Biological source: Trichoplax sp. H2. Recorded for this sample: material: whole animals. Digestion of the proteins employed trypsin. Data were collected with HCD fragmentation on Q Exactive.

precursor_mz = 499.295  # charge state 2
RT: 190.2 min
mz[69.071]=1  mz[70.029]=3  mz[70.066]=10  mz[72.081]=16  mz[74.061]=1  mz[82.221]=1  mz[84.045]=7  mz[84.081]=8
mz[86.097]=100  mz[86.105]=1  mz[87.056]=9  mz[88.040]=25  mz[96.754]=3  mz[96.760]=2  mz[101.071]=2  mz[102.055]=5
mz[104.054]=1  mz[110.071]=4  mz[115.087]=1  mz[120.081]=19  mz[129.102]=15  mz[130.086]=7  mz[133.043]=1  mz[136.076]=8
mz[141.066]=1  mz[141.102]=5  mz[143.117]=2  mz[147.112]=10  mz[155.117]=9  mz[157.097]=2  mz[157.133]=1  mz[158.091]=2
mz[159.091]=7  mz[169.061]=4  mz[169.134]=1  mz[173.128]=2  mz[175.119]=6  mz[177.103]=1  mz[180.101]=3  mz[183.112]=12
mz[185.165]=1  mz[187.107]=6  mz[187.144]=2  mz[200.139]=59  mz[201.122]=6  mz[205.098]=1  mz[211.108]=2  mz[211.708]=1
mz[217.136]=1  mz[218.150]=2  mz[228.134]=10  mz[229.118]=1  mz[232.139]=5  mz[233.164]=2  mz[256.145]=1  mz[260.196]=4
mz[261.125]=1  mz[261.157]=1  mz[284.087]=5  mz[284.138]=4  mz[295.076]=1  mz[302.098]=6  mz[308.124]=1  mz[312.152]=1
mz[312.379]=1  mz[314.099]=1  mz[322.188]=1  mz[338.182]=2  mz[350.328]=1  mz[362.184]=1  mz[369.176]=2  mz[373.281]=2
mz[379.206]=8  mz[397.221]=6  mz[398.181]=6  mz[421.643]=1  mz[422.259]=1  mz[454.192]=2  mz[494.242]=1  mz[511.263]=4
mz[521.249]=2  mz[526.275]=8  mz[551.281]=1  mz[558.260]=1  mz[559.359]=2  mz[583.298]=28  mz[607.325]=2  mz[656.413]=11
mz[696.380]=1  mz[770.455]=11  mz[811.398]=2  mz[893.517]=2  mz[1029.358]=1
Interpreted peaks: 147.112 y1+ | 260.196 y2+ | 373.281 y3+ | 559.359 y4+ | 656.413 y5+ | 770.455 y6+ | 228.134 b2+ | 129.102 y1-H2O+ | 130.086 y1-NH3+ | 211.108 b2-NH3+ | 87.056 a1+ | 200.139 a2+ | 256.145 int. PW-CO | 284.138 int. PW | 397.221 int. PWI | 398.181 int. NPW | 511.263 int. INPW | 70.066 immonium P | 84.081 immonium K-NH3 | 86.097 immonium L/I | 159.091 immonium W
Candidates, best first:
1. NINPWIIK	very high
Mods: none | Calculated monoisotopic mass: 996.5757 Da | Explained intensity: 51% | Bond coverage: 6 of 7 | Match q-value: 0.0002 | From protein: V-type proton ATPase subunit a (TRIADDRAFT_63669, B3RPL7) | Protein positions: 295-302 | Order not shown by the fragments: N1-I2
Probable co-eluting peptide: EGDLGFFGR [z=2] - 175.119 y1+ | 232.139 y2+ | 302.098 b3+ | 379.206 y3+ | 526.275 y4+ | 583.298 y5+ | 696.380 y6+